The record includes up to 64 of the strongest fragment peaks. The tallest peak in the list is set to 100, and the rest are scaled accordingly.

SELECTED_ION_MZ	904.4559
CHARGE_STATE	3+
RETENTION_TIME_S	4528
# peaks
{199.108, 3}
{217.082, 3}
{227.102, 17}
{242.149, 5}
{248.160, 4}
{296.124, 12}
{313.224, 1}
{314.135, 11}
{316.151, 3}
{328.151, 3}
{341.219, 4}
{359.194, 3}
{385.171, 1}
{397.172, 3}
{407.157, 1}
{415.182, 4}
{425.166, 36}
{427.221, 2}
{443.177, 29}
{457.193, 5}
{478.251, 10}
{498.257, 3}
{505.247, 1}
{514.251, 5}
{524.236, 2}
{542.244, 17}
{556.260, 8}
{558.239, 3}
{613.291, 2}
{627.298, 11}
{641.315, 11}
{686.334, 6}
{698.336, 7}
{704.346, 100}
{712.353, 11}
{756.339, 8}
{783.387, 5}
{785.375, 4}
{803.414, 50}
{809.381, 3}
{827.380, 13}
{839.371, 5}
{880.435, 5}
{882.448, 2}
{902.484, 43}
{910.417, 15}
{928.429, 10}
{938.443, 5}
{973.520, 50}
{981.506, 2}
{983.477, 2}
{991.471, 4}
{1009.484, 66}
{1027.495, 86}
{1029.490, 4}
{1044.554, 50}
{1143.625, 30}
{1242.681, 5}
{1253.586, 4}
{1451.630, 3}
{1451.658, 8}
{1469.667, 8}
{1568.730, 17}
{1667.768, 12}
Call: APSELEAETVPESEVVAAVVPETETK
Posterior probability: 99%
Modifications: none; Formula: C117H191N27O46; Theoretical neutral mass: 2710.3437 Da; Precursor mass error: +0.8 ppm; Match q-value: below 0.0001; Neutral mass: 2710.346 Da
Matched peaks: int PE-CO = 199.11, int SE = 217.08, int PE = 227.10, int VAA = 242.15, y(2) = 248.16, int PSE-H2O = 296.12, int PSE = 314.14, int SEV = 316.15, int PET = 328.15, int VVAA = 341.22, y(3)-H2O = 359.19, b(4) = 385.17, int PSEL = 427.22, int PESE = 443.18, int PETE = 457.19, y(4) = 478.25, b(5) = 498.26, int PESEV = 542.24, int PSELE = 556.26, int PETET = 558.24, b(6) = 627.30, int PESEVV = 641.32, y(6)-H2O = 686.33, b(7) = 698.34, y(6) = 704.35, y(7) = 803.41, b(8) = 827.38, y(8) = 902.48, b(9)-H2O = 910.42, b(9) = 928.43, y(9) = 973.52, b(10)-H2O = 1009.48, b(10) = 1027.50, y(10) = 1044.55, y(11) = 1143.63, b(12) = 1253.59, b(14)-H2O = 1451.66, b(14) = 1469.67, b(15) = 1568.73

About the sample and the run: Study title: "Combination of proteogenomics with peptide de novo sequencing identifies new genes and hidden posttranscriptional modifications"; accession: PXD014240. Taxon: Sordaria macrospora. Sample conditions: strain: R19027 (wild type); genotype: wild type; genome: PRJNA391581; material: mycelium; time: 7 days; medium: BMM liquid medium; method: trypsin digestion, pH 8. Proteins were cut into peptides with trypsin.